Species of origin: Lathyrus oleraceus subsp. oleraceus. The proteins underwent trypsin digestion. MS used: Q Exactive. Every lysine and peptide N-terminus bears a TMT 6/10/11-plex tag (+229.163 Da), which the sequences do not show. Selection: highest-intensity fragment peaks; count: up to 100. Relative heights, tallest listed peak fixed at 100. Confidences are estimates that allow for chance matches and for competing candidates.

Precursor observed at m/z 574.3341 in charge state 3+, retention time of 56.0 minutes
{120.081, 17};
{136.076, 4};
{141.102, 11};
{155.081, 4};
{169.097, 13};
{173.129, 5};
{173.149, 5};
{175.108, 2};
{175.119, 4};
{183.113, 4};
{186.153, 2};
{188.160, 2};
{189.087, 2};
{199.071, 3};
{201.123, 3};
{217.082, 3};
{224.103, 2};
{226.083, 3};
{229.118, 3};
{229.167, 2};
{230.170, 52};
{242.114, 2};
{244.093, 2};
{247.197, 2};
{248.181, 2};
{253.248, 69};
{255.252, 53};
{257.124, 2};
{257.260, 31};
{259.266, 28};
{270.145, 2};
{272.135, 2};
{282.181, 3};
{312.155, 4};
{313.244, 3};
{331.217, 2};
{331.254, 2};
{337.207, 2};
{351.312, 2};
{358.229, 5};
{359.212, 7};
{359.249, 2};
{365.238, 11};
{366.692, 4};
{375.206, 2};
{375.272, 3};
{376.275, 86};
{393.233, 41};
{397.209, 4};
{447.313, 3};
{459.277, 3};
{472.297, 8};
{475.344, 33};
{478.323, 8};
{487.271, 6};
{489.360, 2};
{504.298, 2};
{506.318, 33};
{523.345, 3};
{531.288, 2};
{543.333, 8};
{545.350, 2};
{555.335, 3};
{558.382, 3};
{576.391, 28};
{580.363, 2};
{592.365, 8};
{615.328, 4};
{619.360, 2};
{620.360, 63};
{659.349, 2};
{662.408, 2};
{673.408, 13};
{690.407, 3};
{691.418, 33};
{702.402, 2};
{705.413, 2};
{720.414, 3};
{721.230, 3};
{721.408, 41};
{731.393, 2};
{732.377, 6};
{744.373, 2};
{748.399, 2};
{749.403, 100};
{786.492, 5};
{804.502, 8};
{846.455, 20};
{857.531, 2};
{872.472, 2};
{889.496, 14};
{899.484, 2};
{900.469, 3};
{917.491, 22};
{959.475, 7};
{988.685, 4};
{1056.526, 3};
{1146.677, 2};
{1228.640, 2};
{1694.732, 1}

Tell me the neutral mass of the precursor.
1719.980 Da, where the mass equals 3 times (m/z − 1.00728).

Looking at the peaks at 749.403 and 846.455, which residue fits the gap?
The gap comes to 97.052. The residue that fits is proline (P), residue mass 97.053.

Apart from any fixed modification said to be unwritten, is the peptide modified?
No modification to report.

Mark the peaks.
mz,ion
376.275,y1 +K
475.344,y2 +V
576.391,y3 +T
691.418,y4 +D
804.502,y5 +L
393.233,b1 +Y
506.318,b2 +L
620.360,b3 +N
749.403,b4 +E
846.455,b5 +P
917.491,b6 +A
359.249,y1-NH3
558.382,y3-H2O
673.408,y4-H2O
337.207,y4-H2O++
786.492,y5-H2O
857.531,y6-H2O
731.393,b4-H2O
732.377,b4-NH3
899.484,b6-H2O
900.469,b6-NH3
1228.640,b9-H2O
365.238,a1
478.323,a2
592.365,a3
721.408,a4
889.496,a6
141.102,internal-PA-CO
169.097,internal-PA
173.129,internal-TV-CO
183.113,internal-TV-H2O
189.087,internal-DT-CO
199.071,internal-DT-H2O
201.123,internal-TV
217.082,internal-DT
226.083,internal-NE-H2O
229.118,internal-LD
244.093,internal-NE
282.181,internal-PAL
397.209,internal-PALD
136.076,imm Y
230.170,whole tag

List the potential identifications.
YLNEPALDTVK
Assignment confidence: 99%

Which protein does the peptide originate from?
Guanosine nucleotide diphosphate dissociation inhibitor (KIW84_071644, A0A9D4VKR1, Pisum sativum), residues 196 to 206.

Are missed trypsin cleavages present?
No.

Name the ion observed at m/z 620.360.
m/z 620.360 is b3: the first 3 residues (YLN), charge 1+.